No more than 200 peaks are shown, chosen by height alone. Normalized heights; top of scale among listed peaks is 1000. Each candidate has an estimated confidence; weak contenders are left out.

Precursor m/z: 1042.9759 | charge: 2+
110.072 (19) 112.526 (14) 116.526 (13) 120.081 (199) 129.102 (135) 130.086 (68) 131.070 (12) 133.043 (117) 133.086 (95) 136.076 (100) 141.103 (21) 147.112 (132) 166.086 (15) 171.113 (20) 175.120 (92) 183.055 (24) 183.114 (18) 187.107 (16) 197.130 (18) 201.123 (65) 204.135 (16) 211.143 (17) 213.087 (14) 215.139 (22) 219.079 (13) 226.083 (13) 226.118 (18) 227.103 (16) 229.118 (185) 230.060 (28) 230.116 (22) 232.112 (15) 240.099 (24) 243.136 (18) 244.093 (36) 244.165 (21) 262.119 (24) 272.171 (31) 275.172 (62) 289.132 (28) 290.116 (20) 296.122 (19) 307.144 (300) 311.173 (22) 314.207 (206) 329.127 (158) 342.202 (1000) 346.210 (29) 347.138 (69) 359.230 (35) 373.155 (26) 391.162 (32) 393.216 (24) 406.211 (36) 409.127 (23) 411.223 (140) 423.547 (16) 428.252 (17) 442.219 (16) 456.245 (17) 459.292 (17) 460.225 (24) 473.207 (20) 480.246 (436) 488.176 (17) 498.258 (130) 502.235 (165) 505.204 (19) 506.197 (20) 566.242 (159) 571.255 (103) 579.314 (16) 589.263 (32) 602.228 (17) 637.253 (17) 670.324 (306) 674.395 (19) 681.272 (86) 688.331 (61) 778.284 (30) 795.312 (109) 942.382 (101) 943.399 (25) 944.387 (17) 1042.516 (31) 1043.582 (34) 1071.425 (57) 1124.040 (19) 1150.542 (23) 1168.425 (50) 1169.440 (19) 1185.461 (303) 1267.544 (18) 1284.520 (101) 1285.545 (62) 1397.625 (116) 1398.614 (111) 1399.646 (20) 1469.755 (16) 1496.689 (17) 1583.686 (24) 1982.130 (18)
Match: (+27.99)-SLLC(+57.02)SVLVNEFNDC(+57.02)VC(+57.02)K [fairly confident, 90%]
Molecular formula: C87H141N23O30S3 | Monoisotopic mass: 2083.9377 Da | Precursor error: -0.2 ppm | Measured neutral mass: 2083.937 Da
Explained peaks:
ion	m/z
b3	342.202
b6-H2O	670.324
y9	1185.461
y2	307.144
a3	314.207
immonium F	120.081
b2	229.118
b4	502.235
y4	566.242
internal C(+57.02)SV-H2O	329.127
y1-H2O	129.102
y1	147.112
immonium C(cam)	133.043
y11	1397.625
y6	795.312
b5-H2O	571.255
y7	942.382
y10	1284.520
y5	681.272
internal C(+57.02)SV	347.138
y1-NH3	130.086
a2	201.123
b6	688.331
y8	1071.425
internal NE	244.093
y3	406.211
internal NEF	391.162
b5	589.263
y6-NH3	778.284
y2-H2O	289.132
internal LC(+57.02)SV	460.225
internal FN	262.119
y2-NH3	290.116
internal NEFN	505.204
y12	1496.689
internal LVNE	456.245
internal SV	187.107
internal NE-H2O	226.083

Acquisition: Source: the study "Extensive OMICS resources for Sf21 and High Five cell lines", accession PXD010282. The study's record names Spodoptera frugiperda and Trichoplusia ni. Recorded for this sample: strain: Sf21; material: cells; extract: tryptic peptides, high pH reversed-phase prefractionated; method: MaxQuant Andromeda peak list, HCD FTMS. The proteins had been digested by trypsin. The software merged each recognised isotope cluster into one peak at charge 1.